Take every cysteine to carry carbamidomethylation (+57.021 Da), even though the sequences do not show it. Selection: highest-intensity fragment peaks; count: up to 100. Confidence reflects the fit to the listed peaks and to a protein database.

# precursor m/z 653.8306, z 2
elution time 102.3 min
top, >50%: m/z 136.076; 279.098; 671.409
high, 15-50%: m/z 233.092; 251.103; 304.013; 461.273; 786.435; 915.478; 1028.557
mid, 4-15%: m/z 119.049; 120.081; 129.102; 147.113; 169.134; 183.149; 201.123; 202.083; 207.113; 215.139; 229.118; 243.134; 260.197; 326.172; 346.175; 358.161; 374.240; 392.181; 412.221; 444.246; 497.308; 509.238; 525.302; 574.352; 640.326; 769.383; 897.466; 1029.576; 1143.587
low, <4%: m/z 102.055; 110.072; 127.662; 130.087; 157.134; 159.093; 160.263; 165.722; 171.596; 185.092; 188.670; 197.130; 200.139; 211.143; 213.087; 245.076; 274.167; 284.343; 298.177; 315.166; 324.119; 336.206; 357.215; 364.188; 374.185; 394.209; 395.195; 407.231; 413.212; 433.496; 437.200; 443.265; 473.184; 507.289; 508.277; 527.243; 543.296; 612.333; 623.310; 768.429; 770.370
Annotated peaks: y1 +K at 147.11 | y2 +I at 260.20 | y3 +N at 374.24 | y4 +S at 461.27 | y5 +L at 574.35 | y6 +P at 671.41 | y6++ at 336.21 | y7 +D at 786.44 | y8 +E at 915.48 | y9 +L at 1028.56 | y10 +D at 1143.59 | b2 +YD at 279.10 | b3 +L at 392.18 | y1-H2O at 129.10 | y1-NH3 at 130.09 | y3-NH3 at 357.22 | y4-H2O at 443.27 | y4-NH3 at 444.25 | y7-H2O at 768.43 | y8-H2O at 897.47 | a2 at 251.10 | a3 at 364.19 | internal PL-CO at 183.15 | internal DP-CO at 185.09 | internal LS at 201.12 | internal SN at 202.08 | internal PL at 211.14 | internal DP at 213.09 | internal LE-CO at 215.14 | internal DL at 229.12 | internal LE at 243.13 | internal ED at 245.08 | internal PLS at 298.18 | internal LSN at 315.17 | internal DPL at 326.17 | internal DLE at 358.16 | internal PLSN at 412.22 | internal DLED at 473.18 | internal PLSNI at 525.30 | Imm-E at 102.06 | Imm-Y at 136.08
Sequence: YDLEDPLSNIK [secure, 99%]
PTMs: none
Monoisotopic mass: 1305.6452 Da
Matched intensity: 79%
Bond coverage: 10 of 10
Source protein: Monooxygenase (HCBAA847_2291, A0AAI8QHA4)
Order not shown by the fragments: none

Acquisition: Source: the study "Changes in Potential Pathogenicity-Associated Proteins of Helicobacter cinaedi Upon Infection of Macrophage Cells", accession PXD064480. Derived from Helicobacter cinaedi CCUG 18818 = ATCC BAA-847. Digestion of the proteins employed trypsin. MS used: Q Exactive HF.